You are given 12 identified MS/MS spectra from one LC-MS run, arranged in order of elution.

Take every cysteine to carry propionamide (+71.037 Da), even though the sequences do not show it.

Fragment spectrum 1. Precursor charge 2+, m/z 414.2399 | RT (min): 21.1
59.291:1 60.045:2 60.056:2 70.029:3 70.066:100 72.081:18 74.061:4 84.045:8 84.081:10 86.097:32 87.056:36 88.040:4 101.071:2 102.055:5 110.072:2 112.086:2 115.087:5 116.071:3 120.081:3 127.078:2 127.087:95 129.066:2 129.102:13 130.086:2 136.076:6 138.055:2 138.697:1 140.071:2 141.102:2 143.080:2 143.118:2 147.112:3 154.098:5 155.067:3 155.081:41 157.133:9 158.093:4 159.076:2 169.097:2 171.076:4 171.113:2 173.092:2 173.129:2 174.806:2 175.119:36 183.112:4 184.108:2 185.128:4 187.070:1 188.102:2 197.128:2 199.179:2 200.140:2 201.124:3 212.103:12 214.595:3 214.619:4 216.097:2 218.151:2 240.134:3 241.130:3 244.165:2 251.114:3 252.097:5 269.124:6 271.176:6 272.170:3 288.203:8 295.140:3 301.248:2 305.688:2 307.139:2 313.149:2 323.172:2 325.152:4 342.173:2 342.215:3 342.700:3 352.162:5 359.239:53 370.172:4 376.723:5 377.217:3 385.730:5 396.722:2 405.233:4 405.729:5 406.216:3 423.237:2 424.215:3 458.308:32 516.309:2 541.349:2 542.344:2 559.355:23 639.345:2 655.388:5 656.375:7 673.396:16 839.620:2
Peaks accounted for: Imm-P = 70.066, Imm-V = 72.081, Imm-T = 74.061, Imm-L/I = 86.097, Imm-N = 87.056, Imm-R-NH3 = 112.086, a2 = 127.087, internal-VA-CO = 143.118, b2 = 155.081, internal-AI-CO = 157.133, y1-NH3 = 158.093, internal-VA = 171.113, internal-TV-CO = 173.129, y1 = 175.119, internal-TV-H2O = 183.112, internal-PN-CO = 184.108, internal-AI = 185.128, internal-NT-CO = 188.102, internal-TV = 201.124, internal-PN = 212.103, internal-NT = 216.097, a3 = 241.130, b3-H2O = 251.114, b3-NH3 = 252.097, b3 = 269.124, y2-NH3 = 271.176, y2 = 288.203, internal-PNT-H2O = 295.140, internal-PNT = 313.149, y3-NH3 = 342.215, b4-H2O = 352.162, y3 = 359.239, b4 = 370.172, y7-H2O(2+) = 376.723, y7-NH3(2+) = 377.217, y7(2+) = 385.730, prec-H2O(2+) = 405.233, prec-NH3(2+) = 405.729, y4 = 458.308, y5-H2O = 541.349, y5 = 559.355, y6-H2O = 655.388, y6-NH3 = 656.375, y6 = 673.396
Candidates:
- GPNTVAIR (0.99)
Calculated monoisotopic mass: 826.4661 Da
Error: -1.0 ppm
Explained intensity: 79%
Bonds covered: 7 of 7
From protein: Uncharacterized protein (PANT1444_LOCUS6263, A0A7S0EAW5)
Location: 3-10
Observed mass: 826.465 Da

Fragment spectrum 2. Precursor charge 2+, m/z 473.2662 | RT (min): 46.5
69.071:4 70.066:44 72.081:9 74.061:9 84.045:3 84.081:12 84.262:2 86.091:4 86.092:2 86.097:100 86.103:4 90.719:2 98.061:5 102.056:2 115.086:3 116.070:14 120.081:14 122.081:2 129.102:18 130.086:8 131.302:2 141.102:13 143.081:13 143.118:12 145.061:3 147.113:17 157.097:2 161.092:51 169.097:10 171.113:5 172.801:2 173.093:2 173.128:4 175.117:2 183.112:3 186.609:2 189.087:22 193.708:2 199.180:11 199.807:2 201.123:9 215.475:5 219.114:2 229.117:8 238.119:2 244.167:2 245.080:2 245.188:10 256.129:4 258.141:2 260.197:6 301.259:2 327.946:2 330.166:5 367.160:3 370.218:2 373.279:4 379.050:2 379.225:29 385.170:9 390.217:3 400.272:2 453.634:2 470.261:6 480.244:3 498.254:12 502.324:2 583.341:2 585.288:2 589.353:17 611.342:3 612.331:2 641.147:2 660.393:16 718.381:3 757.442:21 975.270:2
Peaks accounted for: Imm-P = 70.066, a1 = 74.061, Imm-E-H2O = 84.045, Imm-K-NH3 = 84.081, Imm-L/I = 86.097, Imm-E = 102.056, y1-H2O = 129.102, y1-NH3 = 130.086, internal-PA-CO = 141.102, y1 = 147.113, a2 = 161.092, internal-PA = 169.097, b2 = 189.087, internal-SPA-H2O = 238.119, internal-SPA = 256.129, a3 = 258.141, y2 = 260.197, internal-SEL = 330.166, y7-H2O(2+) = 370.218, y3 = 373.279, y7(2+) = 379.225, internal-PASE = 385.170, internal-PASEL = 498.254, y4 = 502.324, y5 = 589.353, internal-PASELL = 611.342, y6 = 660.393, y7 = 757.442
Candidates:
- TSPASELLK (0.99)
Calculated monoisotopic mass: 944.5179 Da
Error: -0.0 ppm
Explained intensity: 68%
Bonds covered: 7 of 8
From protein: 50S ribosomal protein L11, chloroplastic (PANT1444_LOCUS13919, A0A7S0EY00)
Location: 121-129
Observed mass: 944.518 Da

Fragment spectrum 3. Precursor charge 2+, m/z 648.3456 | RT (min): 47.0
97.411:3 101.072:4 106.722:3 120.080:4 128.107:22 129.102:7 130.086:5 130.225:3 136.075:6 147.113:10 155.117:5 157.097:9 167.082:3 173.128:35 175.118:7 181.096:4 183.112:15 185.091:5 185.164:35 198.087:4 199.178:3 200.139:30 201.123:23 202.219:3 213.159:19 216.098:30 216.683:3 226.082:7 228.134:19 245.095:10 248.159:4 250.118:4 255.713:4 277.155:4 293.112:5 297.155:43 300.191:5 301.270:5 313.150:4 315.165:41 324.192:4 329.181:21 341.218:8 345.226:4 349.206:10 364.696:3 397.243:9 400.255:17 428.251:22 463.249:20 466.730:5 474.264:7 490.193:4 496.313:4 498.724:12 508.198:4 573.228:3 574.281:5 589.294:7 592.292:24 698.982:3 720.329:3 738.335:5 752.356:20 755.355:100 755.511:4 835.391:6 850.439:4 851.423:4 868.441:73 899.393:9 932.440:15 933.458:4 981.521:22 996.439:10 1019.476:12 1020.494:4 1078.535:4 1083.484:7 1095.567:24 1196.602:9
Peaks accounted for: y1-H2O = 129.102, y1-NH3 = 130.086, Imm-Y = 136.075, y1 = 147.113, a2 = 173.128, b2-H2O = 183.112, internal-TN-H2O = 198.087, internal-NL-CO = 200.139, b2 = 201.123, internal-TN = 216.098, internal-NL = 228.134, y2 = 248.159, internal-IY = 277.155, internal-YE = 293.112, b3-H2O = 297.155, b3 = 315.165, internal-TNL = 329.181, internal-NLI = 341.218, y3 = 349.206, a4 = 400.255, b4 = 428.251, y4 = 463.249, y5-H2O = 574.281, y5 = 592.292, y6-NH3 = 738.335, y6 = 755.355, y7-H2O = 850.439, y7 = 868.441, y8 = 981.521, y9-NH3 = 1078.535, y9 = 1095.567, y10 = 1196.602
Candidates:
- VTNLIYENTTK (0.99)
Calculated monoisotopic mass: 1294.6769 Da
Error: -0.2 ppm
Explained intensity: 66%
Bonds covered: 10 of 10
Observed mass: 1294.677 Da

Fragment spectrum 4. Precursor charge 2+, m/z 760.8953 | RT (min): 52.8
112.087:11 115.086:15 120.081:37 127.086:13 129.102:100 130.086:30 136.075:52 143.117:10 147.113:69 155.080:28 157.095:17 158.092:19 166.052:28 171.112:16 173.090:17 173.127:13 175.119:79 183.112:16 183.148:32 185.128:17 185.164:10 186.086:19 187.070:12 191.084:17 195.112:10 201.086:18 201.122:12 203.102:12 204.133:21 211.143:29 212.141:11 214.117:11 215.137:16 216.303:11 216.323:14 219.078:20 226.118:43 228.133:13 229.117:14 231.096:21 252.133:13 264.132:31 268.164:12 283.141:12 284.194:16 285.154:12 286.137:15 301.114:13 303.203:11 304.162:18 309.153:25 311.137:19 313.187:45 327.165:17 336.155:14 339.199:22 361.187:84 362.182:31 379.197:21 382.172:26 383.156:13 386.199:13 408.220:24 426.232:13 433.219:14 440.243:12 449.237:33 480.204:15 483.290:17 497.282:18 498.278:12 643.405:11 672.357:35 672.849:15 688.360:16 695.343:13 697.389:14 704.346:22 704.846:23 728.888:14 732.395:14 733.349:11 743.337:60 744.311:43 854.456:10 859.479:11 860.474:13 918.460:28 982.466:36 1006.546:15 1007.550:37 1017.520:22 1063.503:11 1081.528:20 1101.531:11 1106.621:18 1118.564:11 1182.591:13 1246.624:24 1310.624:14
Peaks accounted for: y1-H2O = 129.102, y1-NH3 = 130.086, y1 = 147.113, a2 = 183.148, b2 = 211.143, b3 = 268.164, b4 = 339.199, b5 = 440.243, y14-H2O(2+) = 695.343, y14(2+) = 704.346, y14(2+) isotope = 704.846, prec-CH4SO(2+) = 728.888, y9-CH4SO = 918.460, y9 = 982.466, y10-H2O = 1063.503, y10 = 1081.528, y11 = 1182.591, y13 = 1310.624
Candidates:
- IPGATVGNM(+15.99)VM(+15.99)ATVK (0.90)
Calculated monoisotopic mass: 1519.7738 Da
Error: +1.5 ppm
Explained intensity: 23%
Bonds covered: 7 of 14
From protein: 60S ribosomal protein L23 (PANT1444_LOCUS20508, A0A7S0I4L7)
Location: 52-66
Observed mass: 1519.776 Da

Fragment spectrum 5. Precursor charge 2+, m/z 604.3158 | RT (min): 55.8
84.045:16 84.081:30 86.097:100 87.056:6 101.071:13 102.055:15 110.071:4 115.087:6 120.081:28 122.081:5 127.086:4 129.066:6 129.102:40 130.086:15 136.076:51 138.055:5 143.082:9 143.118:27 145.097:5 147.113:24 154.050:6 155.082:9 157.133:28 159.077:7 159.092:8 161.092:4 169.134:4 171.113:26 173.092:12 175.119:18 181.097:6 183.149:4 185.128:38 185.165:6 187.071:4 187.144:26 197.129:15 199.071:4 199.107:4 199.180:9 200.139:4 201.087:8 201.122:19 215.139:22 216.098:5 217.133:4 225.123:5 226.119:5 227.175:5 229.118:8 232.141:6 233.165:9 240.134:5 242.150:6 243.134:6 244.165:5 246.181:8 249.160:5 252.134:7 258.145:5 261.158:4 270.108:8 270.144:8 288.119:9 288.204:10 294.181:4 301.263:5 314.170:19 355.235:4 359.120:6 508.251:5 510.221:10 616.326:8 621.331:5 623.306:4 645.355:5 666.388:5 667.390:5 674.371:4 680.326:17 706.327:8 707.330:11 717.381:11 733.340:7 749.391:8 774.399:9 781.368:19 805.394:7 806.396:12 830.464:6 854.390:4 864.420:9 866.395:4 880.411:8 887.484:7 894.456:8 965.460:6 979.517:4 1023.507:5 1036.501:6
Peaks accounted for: Imm-E-H2O = 84.045, Imm-K-NH3 = 84.081, Imm-L/I = 86.097, Imm-E = 102.055, y1-H2O = 129.102, y1-NH3 = 130.086, y1 = 147.113, a2 = 157.133, b2 = 185.128, y2-H2O = 258.145, b3 = 314.170, y4 = 510.221, y6-CH4SO = 616.326, y5 = 623.306, y6 = 680.326, y7-CH4SO = 717.381, y7 = 781.368, y8-CH4SO = 830.464, y8 = 894.456, y9 = 1023.507
Candidates:
- LAELTGLSM(+15.99)EK (0.99)
Calculated monoisotopic mass: 1206.6166 Da
Error: +0.4 ppm
Explained intensity: 38%
Bonds covered: 7 of 10
From protein: PCI domain-containing protein (PANT1444_LOCUS13796, A0A7S0EX62)
Location: 395-405
Observed mass: 1206.617 Da

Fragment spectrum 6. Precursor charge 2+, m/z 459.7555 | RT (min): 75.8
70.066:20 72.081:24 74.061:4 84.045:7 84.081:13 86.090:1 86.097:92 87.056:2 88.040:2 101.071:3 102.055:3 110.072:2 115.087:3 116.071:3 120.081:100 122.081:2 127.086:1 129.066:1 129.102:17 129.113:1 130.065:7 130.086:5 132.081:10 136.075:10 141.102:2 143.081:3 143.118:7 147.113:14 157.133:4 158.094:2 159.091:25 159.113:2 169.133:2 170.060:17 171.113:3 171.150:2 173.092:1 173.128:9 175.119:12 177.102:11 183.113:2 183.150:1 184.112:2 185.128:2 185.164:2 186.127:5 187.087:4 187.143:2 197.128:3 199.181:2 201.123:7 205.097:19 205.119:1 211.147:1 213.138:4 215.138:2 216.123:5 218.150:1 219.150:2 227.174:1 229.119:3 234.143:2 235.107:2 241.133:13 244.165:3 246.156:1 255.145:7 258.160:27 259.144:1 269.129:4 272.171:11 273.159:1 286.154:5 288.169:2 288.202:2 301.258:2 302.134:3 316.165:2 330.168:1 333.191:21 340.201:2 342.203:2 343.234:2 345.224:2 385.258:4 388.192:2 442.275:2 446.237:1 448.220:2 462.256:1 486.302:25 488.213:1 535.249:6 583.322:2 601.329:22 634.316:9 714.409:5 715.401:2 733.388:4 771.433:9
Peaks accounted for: Imm-P = 70.066, Imm-T = 74.061, Imm-L/I = 86.097, Imm-D = 88.040, Imm-F = 120.081, Imm-R = 129.113, internal-GL-CO = 143.118, y1-NH3 = 158.094, internal-GL = 171.113, y1 = 175.119, a2 = 177.102, b2-H2O = 187.087, internal-TL-CO = 187.143, internal-TL-H2O = 197.128, internal-LD-CO = 201.123, b2 = 205.097, internal-TL = 215.138, internal-LD = 229.119, y2-NH3 = 255.145, y2 = 272.171, internal-LDT = 330.168, y3 = 385.258, y4 = 486.302, y5-H2O = 583.322, y5 = 601.329, y6 = 714.409, y7 = 771.433
Candidates:
- FGLDTLPR (0.99)
Calculated monoisotopic mass: 917.4971 Da
Error: -0.7 ppm
Explained intensity: 52%
Bonds covered: 7 of 7
From protein: Suppressor of forked domain-containing protein (PANT1444_LOCUS16059, A0A7S0F1Q0)
Location: 270-277
Observed mass: 917.496 Da
Another precursor seems to contribute: WVVSDWK (2+, m/z 460.24): y1 = 147.113, b2 = 286.154, y2 = 333.191, y3 = 448.220, y4 = 535.249, y5 = 634.316, y6 = 733.388

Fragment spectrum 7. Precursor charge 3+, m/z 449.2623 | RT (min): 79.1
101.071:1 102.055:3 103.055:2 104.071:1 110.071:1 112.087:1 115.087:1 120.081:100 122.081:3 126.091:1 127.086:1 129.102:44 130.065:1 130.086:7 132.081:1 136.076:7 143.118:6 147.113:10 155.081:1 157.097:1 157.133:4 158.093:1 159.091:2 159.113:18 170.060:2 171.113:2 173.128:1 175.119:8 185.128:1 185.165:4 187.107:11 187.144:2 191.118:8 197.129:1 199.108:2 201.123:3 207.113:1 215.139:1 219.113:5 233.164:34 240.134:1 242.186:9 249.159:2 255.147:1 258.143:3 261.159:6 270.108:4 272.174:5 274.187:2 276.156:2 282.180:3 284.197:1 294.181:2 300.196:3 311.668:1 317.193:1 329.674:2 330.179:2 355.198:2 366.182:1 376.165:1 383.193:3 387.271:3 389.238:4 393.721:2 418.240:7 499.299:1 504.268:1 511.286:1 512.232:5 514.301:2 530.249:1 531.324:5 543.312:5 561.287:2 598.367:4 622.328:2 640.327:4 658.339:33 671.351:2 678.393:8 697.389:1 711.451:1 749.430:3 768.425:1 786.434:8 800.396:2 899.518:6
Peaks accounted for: Imm-E = 102.055, Imm-F = 120.081, internal-PG-CO = 127.086, y1-H2O = 129.102, y1-NH3 = 130.086, y1 = 147.113, internal-PG = 155.081, internal-SV-CO = 159.113, internal-LS-CO = 173.128, internal-SV = 187.107, internal-LS = 201.123, a2 = 233.164, internal-LK = 242.186, y2-H2O = 258.143, b2 = 261.159, internal-PGD = 270.108, y2 = 276.156, y6(2+) = 329.674, b3-H2O = 330.179, internal-PGDL = 383.193, y3 = 389.238, y7(2+) = 393.721, y4 = 504.268, internal-PGDLE = 512.232, y10(2+) = 543.312, y5 = 561.287, y6-H2O = 640.327, y6 = 658.339, y7-H2O = 768.425, y7 = 786.434, y8 = 899.518
Candidates:
- FLSVLKPGDLEK (0.99)
Calculated monoisotopic mass: 1344.7653 Da
Error: -0.2 ppm
Explained intensity: 70%
Bonds covered: 9 of 11
From protein: Nucleolar protein 56 (PANT1444_LOCUS14298, A0A7S0EYM4)
Location: 145-156
Observed mass: 1344.765 Da

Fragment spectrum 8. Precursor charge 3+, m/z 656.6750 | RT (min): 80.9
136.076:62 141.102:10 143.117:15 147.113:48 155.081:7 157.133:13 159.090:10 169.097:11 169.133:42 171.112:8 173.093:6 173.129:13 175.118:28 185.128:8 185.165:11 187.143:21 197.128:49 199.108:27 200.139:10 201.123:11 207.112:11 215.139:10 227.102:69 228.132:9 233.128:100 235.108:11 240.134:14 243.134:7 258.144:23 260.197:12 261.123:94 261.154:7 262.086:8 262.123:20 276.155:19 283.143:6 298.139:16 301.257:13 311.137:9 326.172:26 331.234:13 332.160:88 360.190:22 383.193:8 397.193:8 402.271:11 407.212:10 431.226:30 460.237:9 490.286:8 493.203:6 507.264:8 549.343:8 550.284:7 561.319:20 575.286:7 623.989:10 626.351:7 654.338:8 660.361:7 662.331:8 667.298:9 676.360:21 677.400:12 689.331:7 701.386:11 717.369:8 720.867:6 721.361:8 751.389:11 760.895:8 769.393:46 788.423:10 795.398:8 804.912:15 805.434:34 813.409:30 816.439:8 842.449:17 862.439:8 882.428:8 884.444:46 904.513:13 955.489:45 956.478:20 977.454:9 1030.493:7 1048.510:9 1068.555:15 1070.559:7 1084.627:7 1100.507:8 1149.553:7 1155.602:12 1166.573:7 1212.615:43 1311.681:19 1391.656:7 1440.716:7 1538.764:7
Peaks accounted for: Imm-Y = 136.076, y1 = 147.113, a2 = 169.133, b2 = 197.128, y2-H2O = 258.144, y2 = 276.155, internal-APE = 298.139, internal-PEV = 326.172, internal-PYA = 332.160, b3 = 360.190, internal-PEVG = 383.193, y7(2+) = 407.212, b4 = 431.226, y4 = 490.286, y5 = 561.319, y6 = 676.360, y14(2+) = 720.867, y15(2+) = 769.393, b8-H2O = 795.398, y16(2+) = 804.912, b8 = 813.409, b9-H2O = 882.428, y8 = 884.444, y9 = 955.489, y10 = 1068.555, b12 = 1155.602, y12 = 1212.615, y13 = 1311.681, y14 = 1440.716
Candidates:
- VPYAPEVGSLAAHDATIEK (0.99)
Calculated monoisotopic mass: 1967.0000 Da
Error: +1.6 ppm
Explained intensity: 45%
Bonds covered: 16 of 18
From protein: Uncharacterized protein (PANT1444_LOCUS13076, A0A7S0EXK0)
Location: 107-125
Observed mass: 1967.003 Da

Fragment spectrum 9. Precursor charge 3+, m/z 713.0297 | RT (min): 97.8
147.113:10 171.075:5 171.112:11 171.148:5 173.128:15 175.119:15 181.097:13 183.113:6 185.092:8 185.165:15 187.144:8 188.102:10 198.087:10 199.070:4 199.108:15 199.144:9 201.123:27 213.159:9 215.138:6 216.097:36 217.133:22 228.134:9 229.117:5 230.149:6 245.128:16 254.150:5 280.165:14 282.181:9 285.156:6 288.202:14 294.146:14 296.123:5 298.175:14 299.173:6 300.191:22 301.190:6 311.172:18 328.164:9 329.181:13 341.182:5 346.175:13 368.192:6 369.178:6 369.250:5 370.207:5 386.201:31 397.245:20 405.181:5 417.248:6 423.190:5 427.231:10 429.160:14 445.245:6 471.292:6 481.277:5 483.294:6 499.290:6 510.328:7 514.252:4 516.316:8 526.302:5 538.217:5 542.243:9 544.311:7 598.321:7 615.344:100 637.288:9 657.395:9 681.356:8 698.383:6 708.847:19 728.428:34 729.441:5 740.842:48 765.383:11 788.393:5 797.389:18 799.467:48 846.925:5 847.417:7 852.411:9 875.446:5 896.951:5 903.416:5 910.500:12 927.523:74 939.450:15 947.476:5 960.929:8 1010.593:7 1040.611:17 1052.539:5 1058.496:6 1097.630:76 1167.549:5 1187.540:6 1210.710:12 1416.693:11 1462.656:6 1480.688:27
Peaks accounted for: y1 = 147.113, a2 = 217.133, y2-CH4SO = 230.149, b2 = 245.128, internal-PTV-H2O = 280.165, internal-TVV-H2O = 282.181, y2 = 294.146, internal-PTV = 298.175, internal-TVV = 300.191, b3-H2O = 328.164, b3 = 346.175, internal-PTVV = 397.245, y3-H2O = 405.181, a4 = 417.248, y3 = 423.190, b4-H2O = 427.231, internal-PSED = 429.160, b4 = 445.245, internal-PTVVL = 510.328, a5 = 516.316, b5-H2O = 526.302, y4 = 538.217, internal-PSEDL = 542.243, b5 = 544.311, y5 = 637.288, b6 = 657.395, y13-CH4SO(2+) = 708.847, y13(2+) = 740.842, y6 = 765.383, y14-H2O(2+) = 788.393, y14(2+) = 797.389, y15(2+) = 846.925, y7 = 852.411, y8-CH4SO = 875.446, y8 = 939.450, y9 = 1052.539, y10 = 1167.549, y13-H2O = 1462.656, y13 = 1480.688
Candidates:
- FPTVVLPSEDLSSKVDEM(+15.99)K (0.99)
Calculated monoisotopic mass: 2136.0660 Da
Error: +0.6 ppm
Explained intensity: 35%
Bonds covered: 15 of 18
From protein: Ribosomal protein (PANT1444_LOCUS17041, A0A7S0F5E8)
Location: 146-164
Observed mass: 2136.067 Da

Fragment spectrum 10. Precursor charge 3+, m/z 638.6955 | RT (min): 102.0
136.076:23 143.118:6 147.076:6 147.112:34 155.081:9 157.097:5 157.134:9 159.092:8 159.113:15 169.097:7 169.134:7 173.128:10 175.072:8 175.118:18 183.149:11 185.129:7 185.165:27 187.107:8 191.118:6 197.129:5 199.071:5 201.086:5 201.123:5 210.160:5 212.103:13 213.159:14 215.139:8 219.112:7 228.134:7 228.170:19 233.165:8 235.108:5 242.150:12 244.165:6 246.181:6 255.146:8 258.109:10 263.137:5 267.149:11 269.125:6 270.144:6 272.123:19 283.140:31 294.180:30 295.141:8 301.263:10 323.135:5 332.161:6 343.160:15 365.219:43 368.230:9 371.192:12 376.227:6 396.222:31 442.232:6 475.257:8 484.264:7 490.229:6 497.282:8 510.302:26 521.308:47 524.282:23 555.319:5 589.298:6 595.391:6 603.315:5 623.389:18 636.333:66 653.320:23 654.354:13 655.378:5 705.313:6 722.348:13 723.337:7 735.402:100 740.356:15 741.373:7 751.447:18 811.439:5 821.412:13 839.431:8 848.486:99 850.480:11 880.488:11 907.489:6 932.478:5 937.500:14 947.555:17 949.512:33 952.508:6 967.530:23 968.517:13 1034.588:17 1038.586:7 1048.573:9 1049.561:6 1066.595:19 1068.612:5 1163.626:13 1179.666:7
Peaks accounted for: y1 = 147.112, internal-PG = 155.081, internal-GV = 157.097, internal-AL-CO = 157.134, internal-SV-CO = 159.113, internal-SV-H2O = 169.097, internal-VP-CO = 169.134, internal-AL = 185.129, internal-VL-CO = 185.165, internal-SV = 187.107, internal-AF-CO = 191.118, internal-VP = 197.129, b2-H2O = 210.160, internal-PGG = 212.103, internal-VL = 213.159, internal-AF = 219.112, internal-GVA = 228.134, b2 = 228.170, internal-LQ = 242.150, internal-QE = 258.109, internal-VDG = 272.123, internal-PGGA = 283.140, y2 = 294.180, internal-DGVA = 343.160, y3 = 365.219, internal-LQE = 371.192, b8(2+) = 376.227, internal-PGGAL = 396.222, internal-ALQE = 442.232, b10-H2O(2+) = 475.257, b10(2+) = 484.264, b6 = 510.302, y5 = 521.308, internal-PGGALQ = 524.282, a7 = 595.391, b7 = 623.389, y6 = 636.333, y7 = 735.402, b8 = 751.447, y8 = 848.486, b9 = 880.488, y9 = 947.555, b10-H2O = 949.512, b10 = 967.530, y10 = 1034.588, a11 = 1038.586, b11-H2O = 1048.573, b11-NH3 = 1049.561, b11 = 1066.595, y11 = 1163.626, b12 = 1179.666
Candidates:
- KVPGGALQESVLVDGVAFK (0.99)
Calculated monoisotopic mass: 1913.0622 Da
Error: +1.3 ppm
Explained intensity: 70%
Bonds covered: 13 of 18
From protein: T-complex protein 1 subunit eta (PANT1444_LOCUS7089, A0A7S0EGC6)
Location: 225-243
Observed mass: 1913.065 Da

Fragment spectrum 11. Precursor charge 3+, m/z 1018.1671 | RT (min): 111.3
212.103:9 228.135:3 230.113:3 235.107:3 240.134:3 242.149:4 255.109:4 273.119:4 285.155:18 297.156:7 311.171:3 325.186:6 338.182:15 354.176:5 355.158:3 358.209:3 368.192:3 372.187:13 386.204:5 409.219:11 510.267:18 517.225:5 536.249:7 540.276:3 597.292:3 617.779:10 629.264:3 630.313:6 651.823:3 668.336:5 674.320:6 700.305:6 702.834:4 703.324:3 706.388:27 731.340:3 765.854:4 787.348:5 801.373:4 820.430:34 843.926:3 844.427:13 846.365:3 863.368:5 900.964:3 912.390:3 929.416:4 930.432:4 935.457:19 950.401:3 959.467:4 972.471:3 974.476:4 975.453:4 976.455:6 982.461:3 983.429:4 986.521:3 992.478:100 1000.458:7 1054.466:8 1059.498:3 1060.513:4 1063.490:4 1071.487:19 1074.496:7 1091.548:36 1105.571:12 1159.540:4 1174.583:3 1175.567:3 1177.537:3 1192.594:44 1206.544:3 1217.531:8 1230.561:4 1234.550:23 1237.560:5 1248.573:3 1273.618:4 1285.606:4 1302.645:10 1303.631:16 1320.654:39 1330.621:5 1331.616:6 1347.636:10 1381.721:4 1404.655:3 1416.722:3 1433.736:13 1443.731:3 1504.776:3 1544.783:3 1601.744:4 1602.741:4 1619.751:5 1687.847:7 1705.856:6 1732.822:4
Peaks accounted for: internal-NP = 212.103, internal-LGG = 228.135, internal-QT = 230.113, internal-AY = 235.107, internal-IQ = 242.149, internal-GGSA = 273.119, b3 = 285.155, internal-PAQ = 297.156, internal-NPV = 311.171, y2 = 338.182, b4-H2O = 354.176, b4-NH3 = 355.158, b4 = 372.187, internal-QTVG = 386.204, y3 = 409.219, y4 = 510.267, b6 = 540.276, y12-H2O(2+) = 651.823, b7 = 668.336, y6 = 706.388, y7 = 820.430, y17-H2O(2+) = 844.427, y18-H2O(2+) = 900.964, b9-NH3 = 912.390, b9 = 929.416, y8 = 935.457, y9-H2O = 974.476, y9-NH3 = 975.453, b10-NH3 = 983.429, y9 = 992.478, b10 = 1000.458, b11-NH3 = 1054.466, b11 = 1071.487, y10 = 1091.548, y11-H2O = 1174.583, y11-NH3 = 1175.567, y11 = 1192.594, b12-NH3 = 1217.531, b12 = 1234.550, y12-H2O = 1302.645, y12-NH3 = 1303.631, y12 = 1320.654, b13 = 1347.636, b14 = 1404.655, y13-NH3 = 1416.722, y13 = 1433.736, y14 = 1504.776, b17-H2O = 1601.744, b17-H2O isotope = 1602.741, b17 = 1619.751, y17-H2O = 1687.847, y17 = 1705.856, b18 = 1732.822
Candidates:
- NGISPAQNM(+15.99)AAYLGGSAIQTVGDNPVTAYR (0.99)
Calculated monoisotopic mass: 3051.4720 Da
Error: +2.4 ppm
Explained intensity: 76%
Bonds covered: 22 of 29
From protein: Uncharacterized protein (PANT1444_LOCUS8833, A0A7S0EL28)
Location: 30-59
Observed mass: 3051.479 Da

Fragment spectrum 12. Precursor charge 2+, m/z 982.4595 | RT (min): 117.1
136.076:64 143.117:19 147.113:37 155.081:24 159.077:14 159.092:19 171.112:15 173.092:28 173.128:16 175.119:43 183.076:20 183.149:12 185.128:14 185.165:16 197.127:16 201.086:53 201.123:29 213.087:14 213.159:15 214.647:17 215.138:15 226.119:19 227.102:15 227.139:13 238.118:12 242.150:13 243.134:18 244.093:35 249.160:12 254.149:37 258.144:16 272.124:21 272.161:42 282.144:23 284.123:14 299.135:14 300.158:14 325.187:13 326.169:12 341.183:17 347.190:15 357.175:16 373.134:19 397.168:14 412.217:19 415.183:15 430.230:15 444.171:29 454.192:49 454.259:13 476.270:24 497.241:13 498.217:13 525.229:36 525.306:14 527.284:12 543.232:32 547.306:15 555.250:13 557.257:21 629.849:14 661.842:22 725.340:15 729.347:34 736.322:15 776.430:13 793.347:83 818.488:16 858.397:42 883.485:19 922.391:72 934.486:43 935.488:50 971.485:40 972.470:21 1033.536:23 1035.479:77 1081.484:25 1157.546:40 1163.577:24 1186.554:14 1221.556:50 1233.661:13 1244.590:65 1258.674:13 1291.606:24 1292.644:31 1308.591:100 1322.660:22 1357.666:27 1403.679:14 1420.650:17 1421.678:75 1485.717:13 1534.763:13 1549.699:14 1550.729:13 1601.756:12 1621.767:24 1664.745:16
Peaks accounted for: y1 = 147.113, Imm-W = 159.092, a2 = 173.092, b2-H2O = 183.076, b2 = 201.086, internal-GAL = 242.150, internal-DGA = 244.093, y2-H2O = 258.144, internal-VDG = 272.124, a3 = 272.161, b3-H2O = 282.144, b3 = 300.158, y3 = 347.190, internal-DGAL = 357.175, b4-H2O = 397.168, b4 = 415.183, y4-CH4SO = 430.230, b5-H2O = 454.192, b6-H2O = 525.229, b6 = 543.232, b8-H2O = 725.340, y7-CH4SO = 729.347, y6 = 736.322, y7 = 793.347, y8-CH4SO = 858.397, y8 = 922.391, y9 = 1035.479, y10 = 1221.556, y11-CH4SO = 1244.590, y11 = 1308.591, y12-CH4SO = 1357.666, y12-H2O = 1403.679, y12 = 1421.678, y15 = 1664.745
Candidates:
- EAVDGALSWLEGNQM(+15.99)AEK (0.99)
Calculated monoisotopic mass: 1962.8993 Da
Error: +2.6 ppm
Explained intensity: 48%
Bonds covered: 12 of 17
From protein: Heat shock protein 70 (PANT1444_LOCUS8544, A0A7S0EID2)
Location: 73-90
Observed mass: 1962.904 Da

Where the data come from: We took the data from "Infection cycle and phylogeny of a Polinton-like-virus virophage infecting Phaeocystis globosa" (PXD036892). The study isolates and characterises a virophage (PgVV-14T) that co-infects the alga Phaeocystis globosa together with the giant virus PgV-14T. Proteomics was done on purified viral particles, a virophage-only lysate, and infected versus control cells at early, middle and late infection (4, 6 and 8 h). Sample conditions: method: Q Exactive HF. Digested with trypsin. The peptide ions were fragmented by HCD.